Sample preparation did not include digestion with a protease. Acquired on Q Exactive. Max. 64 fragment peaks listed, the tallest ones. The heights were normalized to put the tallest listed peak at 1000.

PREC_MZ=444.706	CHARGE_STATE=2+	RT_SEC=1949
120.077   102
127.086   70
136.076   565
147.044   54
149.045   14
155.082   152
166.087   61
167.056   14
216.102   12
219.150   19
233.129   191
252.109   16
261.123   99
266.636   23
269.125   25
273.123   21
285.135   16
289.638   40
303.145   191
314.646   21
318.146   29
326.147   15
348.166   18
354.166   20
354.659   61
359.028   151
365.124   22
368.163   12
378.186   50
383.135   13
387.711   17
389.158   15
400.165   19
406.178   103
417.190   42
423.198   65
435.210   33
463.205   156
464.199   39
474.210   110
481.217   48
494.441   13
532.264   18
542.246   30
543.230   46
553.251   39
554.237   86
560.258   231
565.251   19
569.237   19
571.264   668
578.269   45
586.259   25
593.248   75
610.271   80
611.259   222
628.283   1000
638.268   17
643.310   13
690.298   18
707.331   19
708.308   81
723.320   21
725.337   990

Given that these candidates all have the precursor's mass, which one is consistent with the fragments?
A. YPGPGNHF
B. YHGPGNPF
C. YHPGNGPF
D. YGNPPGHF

Candidate A: YPGPGNHF. b and y ions with a match: 12 for A, 3 for B, 4 for C and 5 for D.

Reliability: confident, 99%
Fragment ions:
ion	m/z
int. PG-CO	127.086
Y immonium	136.076
int. PG	155.082
y1	166.087
a2	233.129
int. NH	252.109
b2	261.123
int. PGN	269.125
y2-H2O	285.135
y2	303.145
y6++	314.646
b3	318.146
int. GPGN	326.147
y7-NH3++	354.659
y3-NH3	400.165
y3	417.190
int. PGPGN	423.198
y4	474.210
y5-NH3	554.237
int. PGPGNH	560.258
b6-NH3	569.237
y5	571.264
b6	586.259
y6-NH3	611.259
y6	628.283
y7-NH3	708.308
b7	723.320
y7	725.337